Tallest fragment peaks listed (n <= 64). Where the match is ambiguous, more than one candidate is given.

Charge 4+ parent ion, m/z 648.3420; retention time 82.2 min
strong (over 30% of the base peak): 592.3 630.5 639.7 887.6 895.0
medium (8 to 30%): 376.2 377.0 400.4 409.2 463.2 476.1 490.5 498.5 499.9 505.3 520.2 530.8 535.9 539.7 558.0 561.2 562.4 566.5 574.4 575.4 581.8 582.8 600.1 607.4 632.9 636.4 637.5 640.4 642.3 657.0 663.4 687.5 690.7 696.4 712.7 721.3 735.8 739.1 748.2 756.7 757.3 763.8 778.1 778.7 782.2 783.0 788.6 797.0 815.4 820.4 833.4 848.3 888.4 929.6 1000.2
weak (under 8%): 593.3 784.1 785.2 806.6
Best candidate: NLDAVHDITVAYPHNIPQSEK[TMT6plex]
How sure: probable, 90%
Close rivals: none found
Modifications: a TMT 6/10/11-plex tag on K21
Chemical formula: C112[13C]4H181N30[15N]O36
Mass error: -0.0 ppm
Bonds covered: 8 of 20
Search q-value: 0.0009
Protein match: Lysocardiolipin acyltransferase 1 (LCLAT1, Q6UWP7)
Species: Homo sapiens
Precursor neutral mass: 2589.339 Da
Residues the ladder does not order: N1-T9, P13-I16, P17-Q18
Peaks accounted for: 376.2 is y1+, 377.0 is y1+ M+1, 490.5 is b9++, 505.3 is y2+, 539.7 is b10++, 592.3 is y3+, 593.3 is y3+ M+1, 639.7 is y9++, 657.0 is b12++, 721.3 is y10++, 806.6 is y12++, 887.6 is b16++, 1000.2 is b18++

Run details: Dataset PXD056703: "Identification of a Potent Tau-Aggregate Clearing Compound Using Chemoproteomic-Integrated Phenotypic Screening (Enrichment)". Sampled organism(s): Homo sapiens. Conditions of this sample: strain: SH-SY5Y; material: cell lysate; extract: streptavidin enrichment of probe-labelled proteins. Enzymatic digestion was performed using trypsin. The spectra come from Orbitrap Fusion Lumos, and fragmentation was by CID. Fragment m/z values are accurate only to about 0.5.